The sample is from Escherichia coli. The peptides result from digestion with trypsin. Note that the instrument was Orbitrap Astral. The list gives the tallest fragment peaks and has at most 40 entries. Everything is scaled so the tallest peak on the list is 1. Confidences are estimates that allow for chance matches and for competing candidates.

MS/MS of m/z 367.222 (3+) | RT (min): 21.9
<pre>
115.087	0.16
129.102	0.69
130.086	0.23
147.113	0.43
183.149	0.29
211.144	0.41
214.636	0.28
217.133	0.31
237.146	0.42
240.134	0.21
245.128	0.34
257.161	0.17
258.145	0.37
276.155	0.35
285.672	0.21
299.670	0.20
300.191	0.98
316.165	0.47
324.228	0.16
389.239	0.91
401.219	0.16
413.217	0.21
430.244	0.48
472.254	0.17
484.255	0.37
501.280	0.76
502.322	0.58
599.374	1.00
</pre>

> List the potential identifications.
GKPFAPLLEK
Match confidence: 99%

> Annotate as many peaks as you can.
129.10 -> y1-H2O, 130.09 -> y1-NH3, 147.11 -> y1, 183.15 -> internal PL-CO, 211.14 -> internal PL, 217.13 -> internal PF-CO, 245.13 -> internal PF, 258.15 -> y2-H2O, 276.16 -> y2, 299.67 -> b6 2+, 300.19 -> y5 2+, 316.17 -> internal PFA, 324.23 -> internal PLL, 389.24 -> y3, 413.22 -> b4-NH3, 430.24 -> b4, 484.26 -> b5-NH3, 501.28 -> b5, 502.32 -> y4, 599.37 -> y5

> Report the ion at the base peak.
For m/z 599.374, the assignment is y5: the last 5 residues (PLLEK), charge 1+.

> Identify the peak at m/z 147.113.
The annotation at m/z 147.113 is y1, which stands for the last residue (K), charge 1+.